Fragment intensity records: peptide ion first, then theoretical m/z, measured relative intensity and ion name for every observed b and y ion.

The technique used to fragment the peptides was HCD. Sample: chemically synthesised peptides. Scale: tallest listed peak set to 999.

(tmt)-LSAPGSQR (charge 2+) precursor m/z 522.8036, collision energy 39
175.119   699 (y1)
303.178   60 (y2)
343.254   460 (b1)
390.210   30 (y3)
430.286   480 (b2)
447.231   30 (y4)
501.323   999 (b3)
544.284   380 (y5)
615.321   160 (y6)
655.398   340 (b5)
702.353   579 (y7)
742.430   250 (b6)
870.488   150 (b7)

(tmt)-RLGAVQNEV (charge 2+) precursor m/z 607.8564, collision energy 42
118.086   120 (y1)
247.129   30 (y2)
314.211   290 (b4^2+)
361.172   30 (y3)
363.745   240 (b5^2+)
386.271   180 (b1)
427.774   999 (b6^2+)
484.796   869 (b7^2+)
489.230   20 (y4)
499.355   20 (b2)
549.317   300 (b8^2+)
556.377   80 (b3)
627.414   330 (b4)
726.482   340 (b5)
854.541   230 (b6)
968.584   120 (b7)

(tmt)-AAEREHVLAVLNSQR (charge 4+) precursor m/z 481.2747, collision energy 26
175.119   30 (y1)
252.630   20 (y4^2+)
303.178   30 (y2)
308.501   20 (b6^3+)
309.172   70 (y5^2+)
341.524   70 (b7^3+)
358.706   20 (y6^2+)
379.219   170 (b8^3+)
379.556   110 (y10^3+)
390.210   180 (y3)
402.898   380 (b9^3+)
435.921   60 (b10^3+)
462.248   290 (b6^2+)
504.252   669 (y4)
511.630   10 (b12^3+)
511.783   410 (b7^2+)
568.325   210 (b8^2+)
568.830   130 (y10^2+)
603.843   999 (b9^2+)
617.337   330 (y5)
653.377   709 (b10^2+)
709.919   70 (b11^2+)
716.405   60 (y6)
787.442   70 (y7)

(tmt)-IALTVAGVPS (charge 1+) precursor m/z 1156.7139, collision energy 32
203.103   20 (y2)
343.254   100 (b1)
414.291   160 (b2)
527.375   230 (b3)
628.423   390 (b4)
727.492   320 (b5)
798.529   370 (b6)
855.550   999 (b7)
954.619   589 (b8)

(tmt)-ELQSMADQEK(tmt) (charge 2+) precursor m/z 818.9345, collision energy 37
359.213   999 (b1)
376.276   480 (y1)
472.297   480 (b2)
505.318   210 (y2)
600.355   529 (b3)
633.377   589 (y3)
687.387   420 (b4)
748.404   200 (y4)
818.428   330 (b5)
819.441   799 (y5)
889.465   170 (b6)
950.481   150 (y6)
1004.492   539 (b7)
1037.513   240 (y7)
1132.551   110 (b8)
1165.572   100 (y8)
1261.593   100 (b9)
1278.656   140 (y9)

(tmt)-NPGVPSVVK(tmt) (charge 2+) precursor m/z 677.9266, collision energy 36
344.213   709 (b1)
376.276   250 (y1)
379.752   50 (y5^2+)
475.344   150 (y2)
498.287   250 (b3)
506.324   10 (y8^2+)
574.413   60 (y3)
597.356   470 (b4)
661.445   40 (y4)
758.497   999 (y5)
781.441   30 (b6)
857.566   60 (y6)
880.509   70 (b7)
914.587   50 (y7)
979.577   50 (b8)
1011.640   549 (y8)

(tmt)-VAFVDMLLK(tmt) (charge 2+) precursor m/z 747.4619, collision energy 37
329.239   839 (b1)
376.276   789 (y1)
400.276   699 (b2)
489.360   519 (y2)
547.344   619 (b3)
602.444   280 (y3)
646.413   300 (b4)
733.484   789 (y4)
761.440   999 (b5)
848.511   460 (y5)
892.480   470 (b6)
947.580   280 (y6)
1005.564   440 (b7)
1094.648   300 (y7)
1118.648   220 (b8)
1165.685   549 (y8)

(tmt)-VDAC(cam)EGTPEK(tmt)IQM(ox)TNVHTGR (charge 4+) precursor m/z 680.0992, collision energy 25
470.247   100 (y4)
585.984   500 (y13^3+)
675.333   200 (b4)
804.376   100 (b5)
829.945   100 (y12^2+)
861.397   200 (b6)
878.472   999 (y13^2+)
957.507   100 (y15^2+)
962.445   300 (b7)

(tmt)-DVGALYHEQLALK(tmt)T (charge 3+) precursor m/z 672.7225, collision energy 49
345.197   450 (b1)
444.266   170 (b2)
477.323   140 (y2)
493.269   40 (b7^2+)
501.287   539 (b3)
557.790   40 (b8^2+)
572.324   999 (b4)
590.407   60 (y3)
621.819   10 (b9^2+)
661.445   70 (y4)
685.408   529 (b5)
774.529   20 (y5)
848.472   180 (b6)

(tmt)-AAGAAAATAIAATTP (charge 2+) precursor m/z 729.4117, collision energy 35
116.071   190 (y1)
217.118   190 (y2)
301.207   48 (b1)
429.266   48 (b3)
500.303   380 (b4)
571.340   428 (b5)
642.377   523 (b6)
713.414   476 (b7)
814.462   380 (b8)
885.499   999 (b9)
998.583   380 (b10)
1069.620   285 (b11)
1140.657   190 (b12)

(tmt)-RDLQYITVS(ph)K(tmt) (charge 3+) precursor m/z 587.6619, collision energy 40
193.639   60 (b1^2+)
251.153   509 (b2^2+)
307.695   140 (b3^2+)
371.724   899 (b4^2+)
376.276   779 (y1)
386.271   40 (b1)
453.256   999 (b5^2+)
501.298   120 (b2)
509.798   380 (b6^2+)
543.274   80 (y2)
560.322   340 (b7^2+)
609.856   60 (b8^2+)
614.382   140 (b3)
742.441   330 (b4)
905.504   290 (b5)
1018.588   160 (b6)
1119.636   50 (b7)

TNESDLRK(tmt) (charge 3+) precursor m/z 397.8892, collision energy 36
216.098   90 (b2)
266.692   40 (y2^2+)
323.234   999 (y3^2+)
376.276   230 (y1)
380.748   90 (y4^2+)
424.264   150 (y5^2+)
488.785   230 (y6^2+)
545.806   220 (y7^2+)

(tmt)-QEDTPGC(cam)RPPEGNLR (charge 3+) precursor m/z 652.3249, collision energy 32
175.119   120 (y1)
288.203   20 (y2)
358.229   40 (b1)
391.711   100 (y7^2+)
459.267   90 (y4)
469.762   10 (y8^2+)
487.271   40 (b2)
578.288   20 (y10^2+)
587.280   300 (b8^2+)
602.298   609 (b3)
626.814   60 (y11^2+)
677.338   999 (y12^2+)
685.363   50 (y6)
703.346   150 (b4)
734.852   80 (y13^2+)
748.854   90 (b11^2+)
777.364   40 (b12^2+)
782.416   330 (y7)
799.373   70 (y14^2+)
834.386   150 (b13^2+)
857.420   30 (b6)
890.928   100 (b14^2+)
1017.451   20 (b7)

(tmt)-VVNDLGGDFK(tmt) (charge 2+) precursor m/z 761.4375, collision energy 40
329.239   999 (b1)
376.276   400 (y1)
428.307   330 (b2)
523.344   809 (y2)
542.350   140 (b3)
638.371   60 (y3)
657.377   659 (b4)
695.393   80 (y4)
752.414   210 (y5)
770.461   80 (b5)
827.482   60 (b6)
865.498   190 (y6)
884.504   20 (b7)
980.525   50 (y7)
999.531   130 (b8)
1094.568   60 (y8)
1146.599   10 (b9)
1193.636   50 (y9)